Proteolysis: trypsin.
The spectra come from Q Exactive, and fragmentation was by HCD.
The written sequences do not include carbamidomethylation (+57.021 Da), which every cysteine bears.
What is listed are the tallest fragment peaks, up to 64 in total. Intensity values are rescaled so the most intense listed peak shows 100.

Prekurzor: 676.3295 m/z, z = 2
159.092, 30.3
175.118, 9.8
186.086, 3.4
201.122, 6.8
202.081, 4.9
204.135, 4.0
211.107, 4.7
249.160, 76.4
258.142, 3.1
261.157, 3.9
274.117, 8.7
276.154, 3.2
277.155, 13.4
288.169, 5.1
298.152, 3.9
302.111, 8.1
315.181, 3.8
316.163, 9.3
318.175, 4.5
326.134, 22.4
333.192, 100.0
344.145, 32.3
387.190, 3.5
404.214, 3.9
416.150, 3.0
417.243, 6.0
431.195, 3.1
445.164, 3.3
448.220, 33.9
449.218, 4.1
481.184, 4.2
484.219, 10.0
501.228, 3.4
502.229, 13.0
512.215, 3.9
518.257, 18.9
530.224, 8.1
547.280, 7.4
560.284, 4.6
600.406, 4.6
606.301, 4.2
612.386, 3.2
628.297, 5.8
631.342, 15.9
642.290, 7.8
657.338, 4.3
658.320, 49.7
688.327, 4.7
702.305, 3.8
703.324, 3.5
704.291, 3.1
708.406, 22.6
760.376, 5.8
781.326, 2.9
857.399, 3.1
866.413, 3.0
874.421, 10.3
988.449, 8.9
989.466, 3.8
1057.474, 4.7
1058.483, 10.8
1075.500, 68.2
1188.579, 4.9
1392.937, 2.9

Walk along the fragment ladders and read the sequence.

For precursor m/z 676.3295 and charge 2+: neutral mass 1350.644 Da.

y ions, from the C-terminus, starting at water plus a proton (19.018):
y2 276.154: +257.136 = a mass that would fit A + W, or E + K, or R + T
y3 404.214: +128.060 = Q
y4 518.257: +114.043 = N
y5 631.342: +113.085 = L/I
y6 760.376: +129.034 = E
y7 874.421: +114.045 = N
y9 1075.500: +201.079 = a mass that would fit N + S
y10 1188.579: +113.079 = L/I
The gap from the last y ion to the whole peptide (MH+) is 163.07, which corresponds to Y

Together the steps give YL[gap 201.079]NELNQ[gap 257.136], with each open stretch written as its mass. Leu and Ile weigh the same, so both are written L.

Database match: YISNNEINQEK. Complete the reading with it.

201.079 Da is SN, whose residues add up to 201.075.
257.136 Da is EK, whose residues add up to 257.138.
Peptide mass: 1350.642 Da (calculated).

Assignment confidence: 99%
Peak assignments: a2 249.160; y2-H2O 258.142; y2 276.154; b2 277.155; y3-NH3 387.190; y3 404.214; internal SNNE 445.164; y4-NH3 501.228; y4 518.257; y5 631.342; b6-NH3 704.291; y6 760.376; y7-NH3 857.399; y7 874.421; y9-H2O 1057.474; b9-H2O 1058.483; y9 1075.500; y10 1188.579